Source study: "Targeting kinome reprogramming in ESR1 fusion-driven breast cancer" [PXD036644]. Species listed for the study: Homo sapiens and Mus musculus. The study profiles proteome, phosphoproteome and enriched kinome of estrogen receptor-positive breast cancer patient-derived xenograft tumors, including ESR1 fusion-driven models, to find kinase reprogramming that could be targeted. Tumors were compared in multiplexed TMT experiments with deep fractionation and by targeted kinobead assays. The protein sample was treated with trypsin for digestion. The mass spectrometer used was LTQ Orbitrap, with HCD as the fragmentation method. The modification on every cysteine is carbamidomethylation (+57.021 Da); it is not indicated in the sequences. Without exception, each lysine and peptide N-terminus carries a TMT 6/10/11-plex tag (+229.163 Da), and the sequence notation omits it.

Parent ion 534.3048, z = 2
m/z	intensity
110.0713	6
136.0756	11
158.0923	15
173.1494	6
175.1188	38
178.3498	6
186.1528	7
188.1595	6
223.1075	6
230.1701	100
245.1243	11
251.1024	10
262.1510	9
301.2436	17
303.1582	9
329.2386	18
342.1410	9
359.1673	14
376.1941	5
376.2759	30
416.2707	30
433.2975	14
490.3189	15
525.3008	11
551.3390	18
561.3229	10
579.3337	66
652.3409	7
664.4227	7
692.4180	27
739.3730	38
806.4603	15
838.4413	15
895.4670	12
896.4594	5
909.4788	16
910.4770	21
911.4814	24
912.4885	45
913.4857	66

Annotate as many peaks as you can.
y1 +R	175.1188
y2 +S	262.1510
y3 +N	376.1941
y5 +YI	652.3409
y6 +S	739.3730
b1 +V	329.2386
b2 +S	416.2707
b3 +Y	579.3337
b4 +I	692.4180
b5 +N	806.4603
y1-NH3	158.0923
y2-NH3	245.1243
y3-NH3	359.1673
b3-H2O	561.3229
a1	301.2436
a3	551.3390
a4	664.4227
parent-H2O²⁺	525.3008
int SY-CO	223.1075
int SY	251.1024
imm(Y)	136.0756
whole tag	230.1701

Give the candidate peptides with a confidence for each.
VSYINSR 99%

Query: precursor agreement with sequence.
The theoretical value, m/z 534.3060, yields a relative error of -2.2 ppm.

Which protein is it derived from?
Calsyntenin-2 (CLSTN2, Q9H4D0, Homo sapiens), residues 585 to 591; the same sequence is also encoded elsewhere (other genes: 1).